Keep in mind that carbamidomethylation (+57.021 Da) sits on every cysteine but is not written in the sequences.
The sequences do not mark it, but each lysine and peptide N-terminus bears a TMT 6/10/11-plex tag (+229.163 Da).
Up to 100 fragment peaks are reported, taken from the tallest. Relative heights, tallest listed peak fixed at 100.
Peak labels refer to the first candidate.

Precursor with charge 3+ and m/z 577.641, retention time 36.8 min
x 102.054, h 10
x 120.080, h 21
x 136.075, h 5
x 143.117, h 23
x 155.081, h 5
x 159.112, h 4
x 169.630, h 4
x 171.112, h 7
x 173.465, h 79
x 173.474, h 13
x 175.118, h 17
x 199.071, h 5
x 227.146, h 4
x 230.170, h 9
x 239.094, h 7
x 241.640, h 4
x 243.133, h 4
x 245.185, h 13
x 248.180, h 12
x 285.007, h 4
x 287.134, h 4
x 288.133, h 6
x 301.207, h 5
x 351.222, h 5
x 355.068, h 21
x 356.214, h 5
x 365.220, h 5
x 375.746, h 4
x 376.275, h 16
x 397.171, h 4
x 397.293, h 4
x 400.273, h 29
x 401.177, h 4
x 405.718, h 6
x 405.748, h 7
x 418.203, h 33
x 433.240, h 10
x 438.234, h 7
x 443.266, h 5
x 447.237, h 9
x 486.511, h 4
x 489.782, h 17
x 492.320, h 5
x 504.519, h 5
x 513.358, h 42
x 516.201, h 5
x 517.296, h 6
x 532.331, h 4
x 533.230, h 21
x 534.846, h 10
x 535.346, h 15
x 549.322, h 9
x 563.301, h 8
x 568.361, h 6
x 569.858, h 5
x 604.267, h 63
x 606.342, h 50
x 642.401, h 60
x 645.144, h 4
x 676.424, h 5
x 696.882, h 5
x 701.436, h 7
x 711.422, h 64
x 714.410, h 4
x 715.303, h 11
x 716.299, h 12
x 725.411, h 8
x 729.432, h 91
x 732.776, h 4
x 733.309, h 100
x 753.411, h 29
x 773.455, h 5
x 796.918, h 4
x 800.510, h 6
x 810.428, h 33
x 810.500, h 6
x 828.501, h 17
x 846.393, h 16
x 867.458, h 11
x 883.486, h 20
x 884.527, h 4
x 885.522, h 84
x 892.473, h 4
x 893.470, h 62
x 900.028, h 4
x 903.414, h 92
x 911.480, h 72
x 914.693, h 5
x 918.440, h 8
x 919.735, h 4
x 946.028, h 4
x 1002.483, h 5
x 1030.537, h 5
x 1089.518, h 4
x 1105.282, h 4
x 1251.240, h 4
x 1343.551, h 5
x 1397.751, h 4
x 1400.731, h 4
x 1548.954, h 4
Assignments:
175.12,y1
418.20,y3
533.23,y4
604.27,y5
733.31,y6
846.39,y7
903.41,y8
1002.48,y9
1089.52,y10
301.21,b1
400.27,b2
513.36,b3
642.40,b4
729.43,b5
828.50,b6
885.52,b7
287.13,y2-NH3
401.18,y3-NH3
516.20,y4-NH3
715.30,y6-H2O
711.42,b5-H2O
701.44,a5
800.51,a6
143.12,int. GI-CO
171.11,int. GI
243.13,int. LE
102.05,immonium E
230.17,whole tag
Likeliest peptide: AVLESVGIEADNER (secure, 99%)
Theoretical neutral mass: 1729.9049 Da
Bonds covered: 12 of 13
Protein: 60S acidic ribosomal protein P2-like protein (CTHT_0009060, G0S079)
Position in protein: 25-38
Organism: Chaetomium thermophilum
Neutral mass: 1729.901 Da
Residues whose order the peaks leave open: N12-E13

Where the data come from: The analysed material came from Thermochaetoides thermophila. Digested with trypsin. The fragmentation method was HCD, and the measurements were made on Q Exactive Plus.